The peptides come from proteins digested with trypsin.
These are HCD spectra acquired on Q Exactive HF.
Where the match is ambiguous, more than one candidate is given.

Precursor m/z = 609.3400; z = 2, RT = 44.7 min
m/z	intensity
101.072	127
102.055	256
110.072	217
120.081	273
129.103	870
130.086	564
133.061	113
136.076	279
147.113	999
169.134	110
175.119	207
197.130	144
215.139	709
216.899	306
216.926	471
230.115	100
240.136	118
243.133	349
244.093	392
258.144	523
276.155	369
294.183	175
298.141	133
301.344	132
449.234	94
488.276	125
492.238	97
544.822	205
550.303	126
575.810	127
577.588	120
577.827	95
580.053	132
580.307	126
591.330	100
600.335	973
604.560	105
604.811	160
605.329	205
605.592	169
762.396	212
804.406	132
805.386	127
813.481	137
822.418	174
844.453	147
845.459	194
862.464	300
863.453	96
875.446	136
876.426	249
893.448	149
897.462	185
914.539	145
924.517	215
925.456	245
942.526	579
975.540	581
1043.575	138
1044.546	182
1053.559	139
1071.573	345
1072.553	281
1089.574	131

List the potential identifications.
ELLTRLSEEK [0.99]

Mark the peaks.
147.113 = y1; 600.335 = prec-18(2+); 129.103 = y1-18; 215.139 = a2; 975.540 = y8; 942.526 = b8; 130.086 = y1-17; 258.144 = y2-18; 276.155 = y2; 243.133 = b2; 1071.573 = b9; 862.464 = y7; 102.055 = a1; 924.517 = b8-18; 544.822 = y9(2+); 844.453 = y7-18; 1053.559 = b9-18; 1043.575 = a9; 813.481 = b7; 488.276 = y8(2+); 492.238 = y4

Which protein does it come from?
Rap guanine nucleotide exchange factor 2 (Rapgef2, Q8CHG7), residues 472 to 481.

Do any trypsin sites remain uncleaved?
1 left uncut: after R5.